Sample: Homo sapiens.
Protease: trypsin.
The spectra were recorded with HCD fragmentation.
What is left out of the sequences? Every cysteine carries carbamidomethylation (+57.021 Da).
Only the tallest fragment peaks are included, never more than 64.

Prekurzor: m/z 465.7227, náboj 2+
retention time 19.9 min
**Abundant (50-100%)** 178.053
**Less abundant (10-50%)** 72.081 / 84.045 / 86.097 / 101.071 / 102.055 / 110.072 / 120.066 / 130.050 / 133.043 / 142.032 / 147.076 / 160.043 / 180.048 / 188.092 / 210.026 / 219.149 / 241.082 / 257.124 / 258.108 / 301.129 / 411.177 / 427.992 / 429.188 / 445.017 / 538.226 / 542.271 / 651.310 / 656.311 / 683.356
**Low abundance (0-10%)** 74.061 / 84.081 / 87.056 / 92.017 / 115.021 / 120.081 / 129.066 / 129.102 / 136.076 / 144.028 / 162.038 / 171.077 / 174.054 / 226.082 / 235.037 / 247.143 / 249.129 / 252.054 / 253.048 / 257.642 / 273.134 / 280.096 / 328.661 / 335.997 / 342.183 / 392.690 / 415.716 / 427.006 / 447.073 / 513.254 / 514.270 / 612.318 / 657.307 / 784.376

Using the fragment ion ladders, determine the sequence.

The precursor sits at m/z 465.7227 with charge 2+, so the neutral mass is 929.431 Da.

Reading from the N-terminal end, the b series starts at a proton (1.007):
b2 301.129: +300.122 = a gap, perhaps H + Y, or N + W
b3 429.188: +128.059 = Q
b4 542.271: +113.083 = L/I
b5 656.311: +114.040 = N
b6 784.376: +128.065 = Q
Gap between the last b ion and the whole peptide (MH+, less water): 128.05 = Q

Putting the steps together: {300.122}QLNQQ. This is not a full sequence. L = Leu or Ile.

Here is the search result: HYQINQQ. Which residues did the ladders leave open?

300.122 = HY (calculated 300.122)
Whole peptide: calculated 929.436 Da, measured 929.431.

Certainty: 95%
Marked peaks: immonium L/I 86.097, y1 147.076, b3 429.188, b3-H2O 411.177, immonium Q-NH3 84.045, b4 542.271, b2 301.129, immonium Q 101.071, immonium H 110.072, b5 656.311, y1-NH3 130.050, y2-NH3 258.108, y2-H2O 257.124, immonium N 87.056, b6^2+ 392.690, immonium Y 136.076, b6 784.376, b5^2+ 328.661, a2 273.134, y1-H2O 129.066